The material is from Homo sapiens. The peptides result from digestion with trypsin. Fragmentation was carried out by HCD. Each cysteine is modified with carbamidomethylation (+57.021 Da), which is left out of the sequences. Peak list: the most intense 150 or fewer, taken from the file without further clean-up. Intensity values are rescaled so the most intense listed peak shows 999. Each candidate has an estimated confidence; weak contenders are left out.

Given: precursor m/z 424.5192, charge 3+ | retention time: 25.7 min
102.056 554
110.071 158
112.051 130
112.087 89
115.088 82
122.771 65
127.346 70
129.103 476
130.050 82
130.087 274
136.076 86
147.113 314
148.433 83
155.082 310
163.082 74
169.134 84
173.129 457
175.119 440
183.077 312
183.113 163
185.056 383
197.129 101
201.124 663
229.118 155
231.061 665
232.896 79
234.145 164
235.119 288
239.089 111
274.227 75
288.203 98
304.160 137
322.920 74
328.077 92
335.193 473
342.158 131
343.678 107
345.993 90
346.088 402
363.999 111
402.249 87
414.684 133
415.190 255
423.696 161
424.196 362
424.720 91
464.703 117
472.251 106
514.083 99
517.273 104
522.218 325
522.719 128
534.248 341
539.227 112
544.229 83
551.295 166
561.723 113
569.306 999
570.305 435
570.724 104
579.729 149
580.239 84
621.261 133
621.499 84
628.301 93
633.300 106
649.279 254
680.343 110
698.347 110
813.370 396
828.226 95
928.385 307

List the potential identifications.
IDN(deam)DDEPHTSK
Certainty: 0.99

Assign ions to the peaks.
147.113 = y1+, 234.145 = y2+, 335.193 = y3+, 472.251 = y4+, 569.306 = y5+, 698.347 = y6+, 813.370 = y7+, 464.703 = y8++, 522.218 = y9++, 579.729 = y10++, 229.118 = b2+, 129.103 = y1-H2O+, 130.087 = y1-NH3+, 551.295 = y5-H2O+, 680.343 = y6-H2O+, 570.724 = y10-H2O++, 201.124 = a2+, 346.088 = int(DN(deam)D), 102.056 = E immonium, 110.071 = H immonium, 522.719 = y9++ iso1, 570.305 = y5+ iso1

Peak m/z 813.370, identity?
Ion: y7+. m/z: 813.370. Corresponds to the last 7 residues (DEPHTSK), charge 1+.

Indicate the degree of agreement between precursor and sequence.
Calculated m/z 424.5177 implies an error of +3.5 ppm.